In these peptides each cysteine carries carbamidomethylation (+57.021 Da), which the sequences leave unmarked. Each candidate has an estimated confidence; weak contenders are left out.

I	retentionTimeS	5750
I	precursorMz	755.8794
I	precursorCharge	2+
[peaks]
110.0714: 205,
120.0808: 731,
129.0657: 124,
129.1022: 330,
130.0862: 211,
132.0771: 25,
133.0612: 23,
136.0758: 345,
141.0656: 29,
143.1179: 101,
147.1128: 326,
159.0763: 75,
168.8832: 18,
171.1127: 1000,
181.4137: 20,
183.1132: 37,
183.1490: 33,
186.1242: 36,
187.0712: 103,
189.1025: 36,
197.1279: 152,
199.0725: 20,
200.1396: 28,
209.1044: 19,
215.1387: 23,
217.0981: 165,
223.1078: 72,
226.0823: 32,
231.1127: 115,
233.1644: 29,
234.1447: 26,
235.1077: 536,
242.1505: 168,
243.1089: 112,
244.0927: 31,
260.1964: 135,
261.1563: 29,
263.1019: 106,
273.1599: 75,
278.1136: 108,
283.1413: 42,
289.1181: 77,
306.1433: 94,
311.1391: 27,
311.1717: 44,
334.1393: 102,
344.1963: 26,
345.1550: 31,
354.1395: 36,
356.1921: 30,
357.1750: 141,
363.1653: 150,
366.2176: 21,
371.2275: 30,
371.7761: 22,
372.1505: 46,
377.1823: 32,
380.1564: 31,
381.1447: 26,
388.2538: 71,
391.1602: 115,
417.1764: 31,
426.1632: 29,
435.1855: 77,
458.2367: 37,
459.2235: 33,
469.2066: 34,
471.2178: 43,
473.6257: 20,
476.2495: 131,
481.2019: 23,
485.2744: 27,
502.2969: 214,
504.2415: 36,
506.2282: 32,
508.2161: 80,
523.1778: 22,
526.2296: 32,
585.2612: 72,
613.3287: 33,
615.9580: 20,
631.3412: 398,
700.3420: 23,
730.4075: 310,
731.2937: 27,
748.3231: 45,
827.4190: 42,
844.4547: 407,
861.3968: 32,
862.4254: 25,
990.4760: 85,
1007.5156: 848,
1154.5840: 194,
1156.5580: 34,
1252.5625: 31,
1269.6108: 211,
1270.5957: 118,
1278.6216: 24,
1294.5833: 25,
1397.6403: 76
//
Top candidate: IGAN(deam)FYNVENQIK
Chance of being right: 99%
PTMs: deamidation on N4
Share of listed intensity explained: 74%
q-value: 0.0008
Order not fixed by the main ion series: I1-G2
Peak annotations: imm F (120.0808), GA internal (129.0657), y1-H2O (129.1022), y1-NH3 (130.0862), imm Y (136.0758), a2 (143.1179), y1 (147.1128), AN(deam)-CO internal (159.0763), b2 (171.1127), AN(deam) internal (187.0712), EN-H2O internal (226.0823), N(deam)F-CO internal (235.1077), b3 (242.1505), NQ internal (243.1089), EN internal (244.0927), y2 (260.1964), N(deam)F internal (263.1019), YN internal (278.1136), FY internal (311.1391), AN(deam)F internal (334.1393), ENQ-H2O internal (354.1395), NQI internal (356.1921), b4 (357.1750), y3-NH3 (371.2275), ENQ internal (372.1505), YNV internal (377.1823), y3 (388.2538), GAN(deam)F internal (391.1602), N(deam)FY internal (426.1632), VENQ internal (471.2178), a5 (476.2495), y4-NH3 (485.2744), y4 (502.2969), b5 (504.2415), YNVE internal (506.2282), y5-H2O (613.3287), y5 (631.3412), y6 (730.4075), y7-NH3 (827.4190), y7 (844.4547), y8 (1007.5156), y9 (1154.5840), y10 (1269.6108)

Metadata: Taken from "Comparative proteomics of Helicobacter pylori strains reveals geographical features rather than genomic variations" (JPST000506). Digestion protease: trypsin.